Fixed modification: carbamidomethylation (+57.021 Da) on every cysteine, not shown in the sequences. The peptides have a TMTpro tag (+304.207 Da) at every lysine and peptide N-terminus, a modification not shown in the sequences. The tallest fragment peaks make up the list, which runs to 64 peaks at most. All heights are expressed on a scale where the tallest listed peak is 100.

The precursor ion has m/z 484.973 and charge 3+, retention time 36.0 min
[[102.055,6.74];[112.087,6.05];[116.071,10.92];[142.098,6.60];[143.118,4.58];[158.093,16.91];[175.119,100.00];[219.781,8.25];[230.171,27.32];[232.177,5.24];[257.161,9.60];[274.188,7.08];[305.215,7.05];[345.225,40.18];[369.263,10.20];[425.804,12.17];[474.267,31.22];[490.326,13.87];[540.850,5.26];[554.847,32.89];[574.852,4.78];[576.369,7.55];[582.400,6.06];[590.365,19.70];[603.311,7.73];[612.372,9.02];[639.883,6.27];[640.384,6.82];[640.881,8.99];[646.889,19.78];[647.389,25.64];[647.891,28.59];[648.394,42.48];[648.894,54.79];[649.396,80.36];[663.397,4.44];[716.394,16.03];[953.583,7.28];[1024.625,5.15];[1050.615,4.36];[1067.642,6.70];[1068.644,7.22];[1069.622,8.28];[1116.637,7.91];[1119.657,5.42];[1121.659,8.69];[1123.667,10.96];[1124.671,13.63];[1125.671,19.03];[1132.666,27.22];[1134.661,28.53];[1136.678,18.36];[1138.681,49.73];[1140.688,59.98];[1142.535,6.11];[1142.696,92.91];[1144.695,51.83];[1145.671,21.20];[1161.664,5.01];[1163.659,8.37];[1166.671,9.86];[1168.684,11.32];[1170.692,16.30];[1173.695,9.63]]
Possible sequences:
- KLEEAVR (prob. 0.80)
- KIEEAVR (prob. 0.20)
Observed mass: 1451.897 Da
Ions assigned for the first candidate:
175.119 → y1
345.225 → y3
554.847 → b4++
474.267 → y4
590.365 → b5++
158.093 → y1-NH3
716.394 → y6
490.326 → b3++
425.804 → b2++
369.263 → b1++
257.161 → y2-NH3
603.311 → y5
274.188 → y2
305.215 → whole tag
102.055 → E immonium
112.087 → R-NH3 immonium

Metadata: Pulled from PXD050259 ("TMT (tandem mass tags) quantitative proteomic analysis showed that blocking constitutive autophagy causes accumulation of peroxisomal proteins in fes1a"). The specimen is from Arabidopsis thaliana. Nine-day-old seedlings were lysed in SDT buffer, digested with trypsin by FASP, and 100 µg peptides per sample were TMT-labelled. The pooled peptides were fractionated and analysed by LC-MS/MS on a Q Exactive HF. Conditions of this sample: material: seedlings; medium: MS solid medium. Digestion protease: trypsin. Run on Q Exactive HF, fragmented with HCD.